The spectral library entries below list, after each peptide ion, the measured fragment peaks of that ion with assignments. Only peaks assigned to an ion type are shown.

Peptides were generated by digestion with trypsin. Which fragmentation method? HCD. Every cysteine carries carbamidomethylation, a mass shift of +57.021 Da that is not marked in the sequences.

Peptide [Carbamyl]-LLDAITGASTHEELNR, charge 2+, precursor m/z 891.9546
1214.573 ... 999 <y11>
1113.526 ... 528 <y10>
456.245 ... 480 <b4>
385.208 ... 404 <b3>
985.468 ... 273 <y8>
1327.657 ... 243 <y12>
607.791 ... 194 <y11^2>
1056.506 ... 140 <y9>
1513.719 ... 135 <y14>
157.097 ... 125 <b1>
300.155 ... 119 <int LDA>
1398.693 ... 116 <y13>
797.389 ... 108 <y6>
898.436 ... 105 <y7>
569.328 ... 103 <b5>
813.906 ... 92 <y15^2>
883.440 ... 90 <precursor-NH3^2>
699.852 ... 89 <y13^2>
270.181 ... 85 <b2>
215.139 ... 85 <int IT>
413.239 ... 83 <int LDAI>
757.365 ... 73 <y14^2>
660.330 ... 68 <y5>
531.288 ... 63 <y4>
664.333 ... 56 <y12^2>
1196.564 ... 46 <y11-H2O>
557.267 ... 43 <y10^2>
402.246 ... 42 <y3>
187.144 ... 42 <int IT-CO>
882.945 ... 40 <precursor-H2O^2>
175.119 ... 36 <y1>
289.161 ... 33 <y2>
709.386 ... 31 <b7-H2O>
670.376 ... 29 <b6>
229.118 ... 27 <int LD>
1096.503 ... 24 <y10-NH3>
Assignment confidence: 85%

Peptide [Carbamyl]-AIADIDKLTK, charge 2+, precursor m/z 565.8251
903.514 ... 999 <y8>
832.477 ... 566 <y7>
228.134 ... 401 <b2>
452.261 ... 276 <y8^2>
717.450 ... 228 <y6>
147.113 ... 184 <y1>
508.803 ... 172 <y9^2>
129.102 ... 155 <y1-H2O>
489.340 ... 151 <y4>
604.366 ... 150 <y5>
557.311 ... 126 <precursor-NH3^2>
300.155 ... 117 <int IAD>
1016.597 ... 97 <y9>
248.160 ... 80 <y2>
885.503 ... 80 <y8-H2O>
299.171 ... 77 <b3>
130.086 ... 76 <y1-NH3>
361.244 ... 76 <y3>
200.139 ... 74 <a2>
414.198 ... 68 <b4>
115.050 ... 63 <b1>
Assignment confidence: 85%